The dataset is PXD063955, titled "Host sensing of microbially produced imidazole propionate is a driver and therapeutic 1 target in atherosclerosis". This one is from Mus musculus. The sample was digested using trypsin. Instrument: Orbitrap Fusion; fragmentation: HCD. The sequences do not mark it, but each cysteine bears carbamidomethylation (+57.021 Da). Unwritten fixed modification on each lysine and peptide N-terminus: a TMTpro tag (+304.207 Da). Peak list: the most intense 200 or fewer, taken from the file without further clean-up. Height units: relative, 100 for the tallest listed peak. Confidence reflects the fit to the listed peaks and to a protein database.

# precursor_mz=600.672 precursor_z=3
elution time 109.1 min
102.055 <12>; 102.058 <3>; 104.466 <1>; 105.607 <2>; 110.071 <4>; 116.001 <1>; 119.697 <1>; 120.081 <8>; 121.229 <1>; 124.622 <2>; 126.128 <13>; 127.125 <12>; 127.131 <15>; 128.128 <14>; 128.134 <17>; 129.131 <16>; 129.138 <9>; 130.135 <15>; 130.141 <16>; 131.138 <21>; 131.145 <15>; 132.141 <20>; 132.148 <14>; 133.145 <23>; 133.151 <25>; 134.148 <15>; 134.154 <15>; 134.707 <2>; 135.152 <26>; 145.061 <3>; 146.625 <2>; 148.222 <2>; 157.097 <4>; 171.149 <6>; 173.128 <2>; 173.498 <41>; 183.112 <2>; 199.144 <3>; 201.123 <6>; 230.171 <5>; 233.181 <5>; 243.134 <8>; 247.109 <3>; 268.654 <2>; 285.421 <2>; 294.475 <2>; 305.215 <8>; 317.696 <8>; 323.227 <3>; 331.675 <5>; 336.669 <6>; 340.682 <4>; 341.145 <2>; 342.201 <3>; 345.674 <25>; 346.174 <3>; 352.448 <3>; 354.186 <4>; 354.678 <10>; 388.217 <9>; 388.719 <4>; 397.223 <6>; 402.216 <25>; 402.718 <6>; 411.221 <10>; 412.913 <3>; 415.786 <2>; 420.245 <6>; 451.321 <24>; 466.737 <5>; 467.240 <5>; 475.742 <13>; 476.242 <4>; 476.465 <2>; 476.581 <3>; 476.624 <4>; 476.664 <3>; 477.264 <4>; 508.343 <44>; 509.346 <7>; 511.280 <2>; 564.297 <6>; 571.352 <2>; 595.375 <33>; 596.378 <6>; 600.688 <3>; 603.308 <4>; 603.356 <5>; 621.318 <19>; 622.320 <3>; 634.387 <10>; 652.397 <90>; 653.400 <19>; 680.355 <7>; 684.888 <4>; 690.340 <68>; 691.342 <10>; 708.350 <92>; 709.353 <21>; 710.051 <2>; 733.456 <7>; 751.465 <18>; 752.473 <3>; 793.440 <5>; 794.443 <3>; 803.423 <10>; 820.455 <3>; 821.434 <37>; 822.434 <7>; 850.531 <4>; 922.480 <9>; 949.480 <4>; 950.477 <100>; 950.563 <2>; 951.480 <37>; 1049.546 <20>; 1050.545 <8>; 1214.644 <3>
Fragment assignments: 102.055 -> immonium E; 126.128 -> reporter ion; 127.125 -> reporter ion; 127.131 -> reporter ion; 128.128 -> reporter ion; 128.134 -> reporter ion; 129.131 -> reporter ion; 129.138 -> reporter ion; 130.135 -> reporter ion; 130.141 -> reporter ion; 131.138 -> reporter ion; 131.145 -> reporter ion; 132.141 -> reporter ion; 132.148 -> reporter ion; 133.145 -> reporter ion; 133.151 -> reporter ion; 134.148 -> reporter ion; 134.154 -> reporter ion; 135.152 -> reporter ion; 145.061 -> GS internal; 157.097 -> VG internal; 171.149 -> VV-CO internal; 173.128 -> SI-CO internal; 183.112 -> SI-H2O internal; 199.144 -> VV internal; 201.123 -> SI internal; 243.134 -> IE internal; 305.215 -> whole tag; 317.696 -> y4-H2O++; 342.201 -> IEV internal; 412.913 -> y10+++; 420.245 -> b1; 451.321 -> y1; 477.264 -> b2; 508.343 -> y2; 509.346 -> y2 isotope; 564.297 -> b3; 595.375 -> y3; 596.378 -> y3 isotope; 603.308 -> b4-H2O; 621.318 -> b4; 622.320 -> b4 isotope; 634.387 -> y4-H2O; 652.397 -> y4; 653.400 -> y4 isotope; 680.355 -> a5; 690.340 -> b5-H2O; 691.342 -> b5-H2O isotope; 708.350 -> b5; 709.353 -> b5 isotope; 733.456 -> y5-H2O; 751.465 -> y5; 752.473 -> y5 isotope; 793.440 -> a6; 794.443 -> a6 isotope; 803.423 -> b6-H2O; 821.434 -> b6; 822.434 -> b6 isotope; 850.531 -> y6; 922.480 -> a7; 950.477 -> b7; 951.480 -> b7 isotope; 1049.546 -> b8; 1050.545 -> b8 isotope
Sequence: DGSGSIEVVGSGK
Chance of being right: 0.99
Close rivals: none
Molecular formula: C64[13C]14H132N16[15N]4O27
Theoretical neutral mass: 1798.9922 Da
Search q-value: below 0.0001
Source protein: Interferon-activable protein 204 (Ifi204, P0DOV2)
Location: 362-374
Protein's organism: Mus musculus